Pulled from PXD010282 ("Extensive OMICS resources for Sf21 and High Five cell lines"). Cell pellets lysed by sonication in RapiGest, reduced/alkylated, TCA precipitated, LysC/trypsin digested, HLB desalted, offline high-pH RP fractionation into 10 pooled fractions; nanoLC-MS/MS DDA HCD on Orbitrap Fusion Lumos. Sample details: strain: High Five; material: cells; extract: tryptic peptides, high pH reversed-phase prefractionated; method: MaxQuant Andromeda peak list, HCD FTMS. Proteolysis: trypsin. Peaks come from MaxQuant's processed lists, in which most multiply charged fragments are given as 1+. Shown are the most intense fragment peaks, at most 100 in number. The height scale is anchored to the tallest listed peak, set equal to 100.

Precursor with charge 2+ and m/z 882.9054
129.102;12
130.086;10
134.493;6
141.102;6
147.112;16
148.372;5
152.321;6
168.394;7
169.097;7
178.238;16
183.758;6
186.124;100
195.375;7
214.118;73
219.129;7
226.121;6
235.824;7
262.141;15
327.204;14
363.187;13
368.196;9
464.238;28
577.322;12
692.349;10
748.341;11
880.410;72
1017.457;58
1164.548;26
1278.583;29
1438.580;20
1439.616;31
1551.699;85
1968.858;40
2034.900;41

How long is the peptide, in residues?
Length: 15 residues.

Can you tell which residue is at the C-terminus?
Lysine [K].

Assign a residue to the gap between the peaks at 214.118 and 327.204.
The spacing comes out at 113.086. That corresponds to leucine or isoleucine (L/I), residue mass 113.084.

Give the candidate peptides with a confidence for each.
NVLC(cam)NFHGMDLTTDK (99%)

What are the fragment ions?
y1-H2O: 129.10
y1-NH3: 130.09
y1: 147.11
a2: 186.12
b2: 214.12
y2: 262.14
b3: 327.20
y3: 363.19
y4: 464.24
y5: 577.32
y6: 692.35
b6: 748.34
y8: 880.41
y9: 1017.46
y10: 1164.55
y11: 1278.58
y13: 1551.70

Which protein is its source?
Small ribosomal subunit protein eS1 (Q95V35, Spodoptera frugiperda), residues 98 to 112.

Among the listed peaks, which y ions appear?
y1, y2, y3, y4, y5, y6, y8, y9, y10, y11 and y13.

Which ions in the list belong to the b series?
b2, b3 and b6.

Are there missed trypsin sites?
The peptide contains none.